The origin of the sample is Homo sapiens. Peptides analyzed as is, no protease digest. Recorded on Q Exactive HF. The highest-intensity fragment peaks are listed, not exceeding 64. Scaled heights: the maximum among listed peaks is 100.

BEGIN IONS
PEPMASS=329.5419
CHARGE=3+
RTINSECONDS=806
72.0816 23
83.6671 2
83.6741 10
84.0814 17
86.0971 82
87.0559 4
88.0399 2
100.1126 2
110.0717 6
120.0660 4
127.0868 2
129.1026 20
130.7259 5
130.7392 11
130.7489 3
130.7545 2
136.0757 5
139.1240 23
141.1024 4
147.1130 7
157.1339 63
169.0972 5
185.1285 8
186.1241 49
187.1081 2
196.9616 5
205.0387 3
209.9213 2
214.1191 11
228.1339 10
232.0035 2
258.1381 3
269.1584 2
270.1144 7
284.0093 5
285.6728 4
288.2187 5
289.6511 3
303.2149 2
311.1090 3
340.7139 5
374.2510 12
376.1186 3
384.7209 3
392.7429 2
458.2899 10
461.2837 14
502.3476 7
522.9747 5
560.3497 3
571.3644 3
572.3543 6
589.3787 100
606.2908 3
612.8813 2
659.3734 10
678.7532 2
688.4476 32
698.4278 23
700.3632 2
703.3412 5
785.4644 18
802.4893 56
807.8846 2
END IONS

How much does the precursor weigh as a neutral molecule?
985.604 Da, i.e. (m/z − 1.00728) × 3.

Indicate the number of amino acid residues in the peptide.
It contains 9 residues.

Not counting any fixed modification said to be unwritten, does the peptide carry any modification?
No modification to report.

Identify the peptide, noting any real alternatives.
AINVSKARK
Reliability: 99%

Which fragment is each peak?
Imm-V	72.0816
Imm-K-NH3	84.0814
Imm-L/I	86.0971
Imm-N	87.0559
y1-H2O+	129.1026
y1+	147.1130
a2+	157.1339
internal VS-H2O	169.0972
b2+	185.1285
internal NV-CO	186.1241
internal VS	187.1081
internal NV	214.1191
internal IN	228.1339
y2+	303.2149
y3+	374.2510
y7-H2O++	392.7429
y8++	458.2899
y4+	502.3476
y5-H2O+	571.3644
y5-NH3+	572.3543
y5+	589.3787
y6+	688.4476
y7-NH3+	785.4644
y7+	802.4893

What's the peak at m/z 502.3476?
m/z 502.3476 = y4+; the last 4 residues (KARK), charge 1+.

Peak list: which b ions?
b2.